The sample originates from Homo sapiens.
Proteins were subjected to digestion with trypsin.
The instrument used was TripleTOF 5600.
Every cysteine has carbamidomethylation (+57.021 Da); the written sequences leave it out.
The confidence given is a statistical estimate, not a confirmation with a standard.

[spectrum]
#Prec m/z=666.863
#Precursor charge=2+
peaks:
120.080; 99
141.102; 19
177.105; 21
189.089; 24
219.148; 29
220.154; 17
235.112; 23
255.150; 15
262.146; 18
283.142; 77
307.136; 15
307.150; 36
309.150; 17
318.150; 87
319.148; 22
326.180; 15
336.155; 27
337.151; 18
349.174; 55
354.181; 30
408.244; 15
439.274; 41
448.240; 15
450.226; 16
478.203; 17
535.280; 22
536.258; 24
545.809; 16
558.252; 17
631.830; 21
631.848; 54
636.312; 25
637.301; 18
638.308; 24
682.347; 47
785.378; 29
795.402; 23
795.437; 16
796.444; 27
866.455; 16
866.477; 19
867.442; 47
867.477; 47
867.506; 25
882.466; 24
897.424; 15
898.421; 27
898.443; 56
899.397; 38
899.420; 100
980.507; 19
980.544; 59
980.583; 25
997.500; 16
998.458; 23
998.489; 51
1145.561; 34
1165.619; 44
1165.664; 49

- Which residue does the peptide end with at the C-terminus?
  Lysine, written K.

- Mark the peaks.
  y2 +DK 262.146, y3 +S 349.174, y4 +V 448.240, y5 +S 535.280, y6 +F 682.347, y7 +L 795.437, y8 +A 866.455, b4 354.181, b4-NH3 337.151, b9-H2O 867.477, a2 141.102, int(PGQ) 283.142, imm. F 120.080

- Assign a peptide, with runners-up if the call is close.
  - APGQLALFSVSDK (0.99)